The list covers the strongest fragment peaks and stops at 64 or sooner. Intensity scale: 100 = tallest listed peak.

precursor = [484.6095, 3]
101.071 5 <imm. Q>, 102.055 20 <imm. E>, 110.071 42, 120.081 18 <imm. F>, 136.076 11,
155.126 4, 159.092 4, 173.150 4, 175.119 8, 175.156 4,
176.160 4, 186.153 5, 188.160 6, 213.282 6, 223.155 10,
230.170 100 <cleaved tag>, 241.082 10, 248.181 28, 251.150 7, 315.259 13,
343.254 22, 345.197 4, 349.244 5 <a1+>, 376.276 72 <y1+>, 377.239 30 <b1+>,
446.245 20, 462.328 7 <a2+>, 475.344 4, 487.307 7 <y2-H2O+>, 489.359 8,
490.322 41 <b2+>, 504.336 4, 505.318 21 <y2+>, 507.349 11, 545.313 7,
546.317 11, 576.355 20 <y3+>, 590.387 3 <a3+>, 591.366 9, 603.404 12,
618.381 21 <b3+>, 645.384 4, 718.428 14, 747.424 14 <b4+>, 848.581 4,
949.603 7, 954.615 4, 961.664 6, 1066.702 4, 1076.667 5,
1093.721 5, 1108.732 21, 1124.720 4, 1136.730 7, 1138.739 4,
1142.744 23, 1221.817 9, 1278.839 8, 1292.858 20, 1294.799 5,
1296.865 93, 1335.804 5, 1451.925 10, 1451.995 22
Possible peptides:
- [+229.1629]-FLQEEAEK[+229.1629] (prob. 0.99)
Modified residues: a TMT 6/10/11-plex tag on the N-terminus and a TMT 6/10/11-plex tag on K8 | Elemental formula: C60[13C]8H108N12[15N]2O20 | Share of listed intensity explained: 41% | Bond coverage: 7 of 7 | Protein match: Plectin (PLEC, Q15149) | Protein's organism: Homo sapiens | Neutral mass: 1450.807 Da | Stretches of unproven order: none

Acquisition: Sample from Homo sapiens. Sample conditions: material: esophageal biopsy; multiplexed: Barrett's esophagus, paired adjacent normal and non-Barrett's control biopsies. Enzyme: trypsin. Acquired on Q Exactive HF-X. Charge deconvolution was applied to those fragments whose charge was readable.